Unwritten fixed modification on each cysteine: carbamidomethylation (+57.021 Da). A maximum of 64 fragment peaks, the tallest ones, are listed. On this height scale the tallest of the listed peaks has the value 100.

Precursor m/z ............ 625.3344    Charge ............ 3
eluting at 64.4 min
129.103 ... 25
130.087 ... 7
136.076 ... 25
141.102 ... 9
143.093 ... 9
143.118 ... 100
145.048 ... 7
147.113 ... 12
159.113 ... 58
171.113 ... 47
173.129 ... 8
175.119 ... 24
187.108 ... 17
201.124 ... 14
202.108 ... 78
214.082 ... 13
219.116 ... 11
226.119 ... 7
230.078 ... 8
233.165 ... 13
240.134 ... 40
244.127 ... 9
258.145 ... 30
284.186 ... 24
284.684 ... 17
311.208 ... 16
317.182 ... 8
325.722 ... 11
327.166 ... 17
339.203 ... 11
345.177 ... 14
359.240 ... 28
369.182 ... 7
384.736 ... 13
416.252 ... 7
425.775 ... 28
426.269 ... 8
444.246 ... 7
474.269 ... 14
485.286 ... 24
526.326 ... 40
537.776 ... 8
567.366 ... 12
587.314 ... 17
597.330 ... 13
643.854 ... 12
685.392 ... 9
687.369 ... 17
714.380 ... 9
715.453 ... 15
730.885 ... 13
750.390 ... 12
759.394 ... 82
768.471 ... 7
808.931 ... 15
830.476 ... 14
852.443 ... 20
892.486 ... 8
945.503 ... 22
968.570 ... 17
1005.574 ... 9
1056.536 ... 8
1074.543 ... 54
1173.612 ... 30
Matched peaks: {"175.12": "y1", "359.24": "y3", "474.27": "y4", "715.45": "y6", "830.48": "y7", "945.50": "y8", "1074.54": "y9", "537.78": "y9^2", "1173.61": "y10", "587.31": "y10^2", "643.85": "y11^2", "687.37": "y12^2", "730.89": "y13^2", "759.39": "y14^2", "808.93": "y15^2", "852.44": "y16^2", "171.11": "b2", "258.15": "b3", "1056.54": "y9-18", "750.39": "y14-18^2", "240.13": "b3-18", "339.20": "b4-18", "143.12": "a2", "159.11": "internal-SV-28", "173.13": "internal-LS-28", "187.11": "internal-SV", "201.12": "internal-LS", "244.13": "internal-DK", "345.18": "internal-GSSL"}
Top candidate: GLSVGSSLVEDDKLDLAR, probability 99%
Elemental formula: C79H136N22O30
Calculated mass: 1872.9793 Da
Mass error: +1.1 ppm
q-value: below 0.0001
From protein: Phosphoglycerate kinase (PGK, D8LEV5)
Taxon: Ectocarpus siliculosus

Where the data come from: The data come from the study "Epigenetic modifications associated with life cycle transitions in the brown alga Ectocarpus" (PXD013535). Sample organism: Ectocarpus siliculosus. Recorded for this sample: strain: Ec32; material: histones from isolated nuclei; extract: acid-extracted histones, SDS-PAGE gel band, protease digest. Enzymatic digestion was performed using trypsin. The spectra come from Q Exactive HF-X, and fragmentation was by HCD.